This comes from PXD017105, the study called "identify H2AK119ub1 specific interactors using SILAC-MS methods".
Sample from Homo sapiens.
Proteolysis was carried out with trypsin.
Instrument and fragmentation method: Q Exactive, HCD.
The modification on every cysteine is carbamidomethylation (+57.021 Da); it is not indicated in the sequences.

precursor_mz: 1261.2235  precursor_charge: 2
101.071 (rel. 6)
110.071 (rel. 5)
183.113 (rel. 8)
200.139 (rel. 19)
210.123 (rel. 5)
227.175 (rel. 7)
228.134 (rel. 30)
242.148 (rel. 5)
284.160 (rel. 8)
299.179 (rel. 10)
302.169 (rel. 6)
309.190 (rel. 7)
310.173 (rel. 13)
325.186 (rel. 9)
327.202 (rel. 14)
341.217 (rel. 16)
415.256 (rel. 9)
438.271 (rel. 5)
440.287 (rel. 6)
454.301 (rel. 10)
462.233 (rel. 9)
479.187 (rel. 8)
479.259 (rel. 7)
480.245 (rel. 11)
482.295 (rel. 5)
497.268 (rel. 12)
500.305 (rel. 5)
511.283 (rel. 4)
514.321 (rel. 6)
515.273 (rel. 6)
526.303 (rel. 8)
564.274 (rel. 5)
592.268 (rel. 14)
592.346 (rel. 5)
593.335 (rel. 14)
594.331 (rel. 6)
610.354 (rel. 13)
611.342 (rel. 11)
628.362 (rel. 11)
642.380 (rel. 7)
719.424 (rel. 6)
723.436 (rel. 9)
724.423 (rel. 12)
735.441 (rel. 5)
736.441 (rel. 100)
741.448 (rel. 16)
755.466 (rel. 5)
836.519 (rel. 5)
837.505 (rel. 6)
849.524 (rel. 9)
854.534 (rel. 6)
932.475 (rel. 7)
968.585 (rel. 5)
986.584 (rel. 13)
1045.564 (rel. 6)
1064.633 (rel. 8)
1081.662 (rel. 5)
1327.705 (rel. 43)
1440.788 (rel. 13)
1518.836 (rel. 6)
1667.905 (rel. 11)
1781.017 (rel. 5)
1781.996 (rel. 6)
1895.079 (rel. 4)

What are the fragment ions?
y3+ 299.179, y5+ 526.303, y7+ 736.441, y8+ 849.524, y9+ 986.584, y12+ 1327.705, y13+ 1440.788, y15+ 1667.905, b2+ 228.134, b3+ 327.202, b6+ 628.362, b7+ 741.448, b8+ 854.534, b10+ 1081.662, b2-H2O+ 210.123, b3-H2O+ 309.190, b3-NH3+ 310.173, b5-H2O+ 497.268, b6-H2O+ 610.354, b6-NH3+ 611.342, b7-H2O+ 723.436, b7-NH3+ 724.423, b8-H2O+ 836.519, b8-NH3+ 837.505, b10-NH3+ 1064.633, b14-NH3+ 1518.836, a1+ 101.071, a2+ 200.139, internal LL 227.175, internal STL-H2O 284.160, internal STL 302.169, internal PLN 325.186, internal LIN 341.217, internal STLL 415.256, internal NIIP 438.271, internal LLIN 454.301, internal PEDH 479.187, internal PEDHI 592.268, immonium H 110.071

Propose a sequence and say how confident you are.
1. QVVSTLLINIIPEDHIPLNLSGK[Label:13C(6)15N(2)] | 99%